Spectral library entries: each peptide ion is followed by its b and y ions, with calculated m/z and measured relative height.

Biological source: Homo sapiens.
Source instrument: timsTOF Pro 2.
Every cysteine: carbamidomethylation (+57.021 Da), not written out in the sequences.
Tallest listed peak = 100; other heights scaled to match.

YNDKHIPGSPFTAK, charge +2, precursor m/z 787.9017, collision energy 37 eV
picco 218.150 int. 31 (y2)
picco 278.114 int. 14 (b2)
picco 319.198 int. 19 (y3)
picco 393.140 int. 28 (b3)
picco 466.266 int. 8 (y4)
picco 521.235 int. 23 (b4)
picco 563.319 int. 23 (y5)
picco 650.351 int. 13 (y6)
picco 658.294 int. 11 (b5)
picco 707.372 int. 23 (y7)
picco 771.378 int. 39 (b6)
picco 804.425 int. 100 (y8)
picco 868.431 int. 8 (b7)
picco 917.509 int. 15 (y9)
picco 925.453 int. 8 (b8)
picco 1012.485 int. 4 (b9)
picco 1054.568 int. 23 (y10)
picco 1256.606 int. 22 (b11)
picco 1357.654 int. 4 (b12)
picco 1428.691 int. 4 (b13)

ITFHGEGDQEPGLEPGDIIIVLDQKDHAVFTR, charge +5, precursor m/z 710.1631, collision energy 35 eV
picco 371.680 int. 57 (b7^2)
picco 423.235 int. 72 (y3)
picco 429.193 int. 100 (b8^2)
picco 493.222 int. 65 (b9^2)
picco 499.266 int. 21 (b4)
picco 522.303 int. 71 (y4)
picco 551.294 int. 88 (y9^2)
picco 556.288 int. 12 (b5)
picco 557.744 int. 35 (b10^2)
picco 593.341 int. 53 (y5)
picco 608.807 int. 78 (y10^2)
picco 665.349 int. 62 (y11^2)
picco 685.330 int. 85 (b6)
picco 714.883 int. 81 (y12^2)
picco 730.399 int. 36 (y6)
picco 771.425 int. 33 (y13^2)
picco 827.967 int. 27 (y14^2)
picco 845.426 int. 26 (y7)
picco 857.379 int. 54 (b8)
picco 942.023 int. 22 (y16^2)
picco 970.534 int. 46 (y17^2)
picco 973.521 int. 35 (y8)
picco 985.437 int. 47 (b9)
picco 1019.060 int. 37 (y18^2)
picco 1083.581 int. 38 (y19^2)
picco 1101.580 int. 49 (y9)
picco 1114.480 int. 24 (b10)
picco 1168.634 int. 32 (y21^2)
picco 1216.607 int. 23 (y10)
picco 1351.687 int. 23 (b25^2)
picco 1428.759 int. 11 (y12)
picco 1654.927 int. 48 (y14)

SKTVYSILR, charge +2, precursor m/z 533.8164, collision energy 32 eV
picco 175.119 int. 3 (y1)
picco 216.134 int. 7 (b2)
picco 288.203 int. 17 (y2)
picco 317.182 int. 9 (b3)
picco 401.287 int. 9 (y3)
picco 416.250 int. 3 (b4)
picco 488.319 int. 32 (y4)
picco 579.314 int. 10 (b5)
picco 651.382 int. 100 (y5)
picco 750.451 int. 53 (y6)
picco 851.499 int. 61 (y7)

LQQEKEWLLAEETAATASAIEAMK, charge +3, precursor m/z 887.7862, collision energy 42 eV
picco 278.153 int. 27 (y2)
picco 314.177 int. 21 (b5^2)
picco 349.190 int. 64 (y3)
picco 471.738 int. 49 (b7^2)
picco 478.233 int. 90 (y4)
picco 499.251 int. 35 (b4)
picco 528.280 int. 35 (b8^2)
picco 584.822 int. 46 (b9^2)
picco 591.317 int. 31 (y5)
picco 620.340 int. 28 (b10^2)
picco 627.346 int. 50 (b5)
picco 662.354 int. 34 (y6)
picco 684.862 int. 27 (b11^2)
picco 749.383 int. 12 (b12^2)
picco 749.386 int. 38 (y7)
picco 756.389 int. 40 (b6)
picco 820.423 int. 100 (y8)
picco 835.425 int. 42 (b14^2)
picco 921.468 int. 89 (b16^2)
picco 921.471 int. 44 (y9)
picco 942.468 int. 57 (b7)
picco 992.508 int. 59 (y10)
picco 1055.552 int. 29 (b8)
picco 1063.545 int. 9 (y11)
picco 1164.593 int. 22 (y12)
picco 1168.636 int. 21 (b9)
picco 1239.673 int. 56 (b10)
picco 1293.635 int. 28 (y13)
picco 1368.716 int. 11 (b11)

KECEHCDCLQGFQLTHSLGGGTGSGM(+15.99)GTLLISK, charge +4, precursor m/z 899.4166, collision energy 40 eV
picco 234.145 int. 9 (y2)
picco 342.642 int. 100 (b5^2)
picco 347.229 int. 74 (y3)
picco 460.313 int. 27 (y4)
picco 468.265 int. 50 (y9^2)
picco 511.781 int. 24 (y10^2)
picco 540.292 int. 46 (y11^2)
picco 547.218 int. 24 (b4)
picco 560.186 int. 90 (b8^2)
picco 573.397 int. 80 (y5)
picco 590.816 int. 50 (y12^2)
picco 616.728 int. 48 (b9^2)
picco 647.837 int. 36 (y14^2)
picco 674.445 int. 9 (y6)
picco 680.758 int. 22 (b10^2)
picco 684.277 int. 37 (b5)
picco 709.268 int. 31 (b11^2)
picco 731.466 int. 43 (y7)
picco 844.308 int. 37 (b6)
picco 846.832 int. 37 (b13^2)
picco 878.502 int. 20 (y8)
picco 935.523 int. 24 (y9)
picco 953.898 int. 65 (b15^2)
picco 959.335 int. 17 (b7)
picco 1016.031 int. 9 (y21^2)
picco 1022.427 int. 38 (b16^2)
picco 1022.555 int. 23 (y10)
picco 1065.943 int. 91 (b17^2)
picco 1079.577 int. 10 (y11)
picco 1118.076 int. 17 (y23^2)
picco 1122.485 int. 42 (b18^2)
picco 1150.996 int. 9 (b19^2)
picco 1179.507 int. 39 (b20^2)
picco 1180.624 int. 17 (y12)
picco 1182.105 int. 21 (y24^2)
picco 1208.017 int. 34 (b21^2)
picco 1237.646 int. 20 (y13)
picco 1258.541 int. 27 (b22^2)
picco 1318.662 int. 10 (y26^2)
picco 1330.568 int. 21 (b24^2)
picco 1351.689 int. 30 (y15)
picco 1359.079 int. 43 (b25^2)
picco 1360.508 int. 28 (b10)
picco 1624.715 int. 41 (b30^2)

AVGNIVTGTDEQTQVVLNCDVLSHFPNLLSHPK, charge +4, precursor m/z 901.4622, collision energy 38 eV
picco 342.177 int. 39 (b4)
picco 455.261 int. 44 (b5)
picco 468.257 int. 26 (y4)
picco 554.330 int. 100 (b6)
picco 581.341 int. 13 (y5)
picco 595.327 int. 32 (y10^2)
picco 638.844 int. 23 (y11^2)
picco 655.377 int. 30 (b7)
picco 695.385 int. 21 (y12^2)
picco 813.446 int. 13 (b9)
picco 882.448 int. 5 (y15^2)
picco 905.520 int. 14 (y8)
picco 928.473 int. 5 (b10)
picco 939.470 int. 60 (y16^2)
picco 996.012 int. 77 (y17^2)
picco 1045.546 int. 20 (y18^2)
picco 1052.589 int. 13 (y9)
picco 1057.516 int. 5 (b11)
picco 1095.080 int. 32 (y19^2)
picco 1159.110 int. 23 (y20^2)
picco 1185.575 int. 16 (b12)
picco 1189.648 int. 12 (y10)
picco 1209.634 int. 18 (y21^2)
picco 1273.663 int. 12 (y22^2)
picco 1276.680 int. 11 (y11)
picco 1414.681 int. 15 (b14)
picco 1513.749 int. 21 (b15)
picco 1525.256 int. 12 (y27^2)

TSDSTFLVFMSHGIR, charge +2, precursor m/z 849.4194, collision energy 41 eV
picco 304.114 int. 5 (b3)
picco 345.224 int. 18 (y3)
picco 482.283 int. 33 (y4)
picco 492.194 int. 6 (b5)
picco 569.315 int. 100 (y5)
picco 639.262 int. 39 (b6)
picco 700.356 int. 29 (y6)
picco 752.346 int. 30 (b7)
picco 847.424 int. 70 (y7)
picco 851.415 int. 38 (b8)
picco 946.493 int. 22 (y8)
picco 1059.577 int. 36 (y9)
picco 1206.645 int. 15 (y10)
picco 1216.555 int. 6 (b11)
picco 1307.693 int. 25 (y11)
picco 1394.725 int. 6 (y12)
picco 1523.720 int. 14 (b14)

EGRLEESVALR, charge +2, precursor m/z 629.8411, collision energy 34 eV
picco 343.172 int. 100 (b3)
picco 359.240 int. 79 (y3)
picco 456.257 int. 63 (b4)
picco 458.309 int. 17 (y4)
picco 545.341 int. 36 (y5)
picco 585.299 int. 82 (b5)
picco 674.383 int. 33 (y6)
picco 714.342 int. 88 (b6)
picco 803.426 int. 14 (y7)
picco 900.442 int. 16 (b8)
picco 916.510 int. 32 (y8)
picco 971.479 int. 82 (b9)
picco 1084.563 int. 34 (b10)
picco 1129.632 int. 16 (y10)

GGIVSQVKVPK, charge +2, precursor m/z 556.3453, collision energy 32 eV
picco 147.113 int. 57 (y1)
picco 244.166 int. 67 (y2)
picco 327.203 int. 37 (b4)
picco 343.234 int. 70 (y3)
picco 471.329 int. 36 (y4)
picco 542.293 int. 100 (b6)
picco 570.397 int. 42 (y5)
picco 641.362 int. 49 (b7)
picco 698.456 int. 12 (y6)
picco 769.457 int. 31 (b8)
picco 785.488 int. 14 (y7)
picco 868.525 int. 13 (b9)
picco 884.556 int. 54 (y8)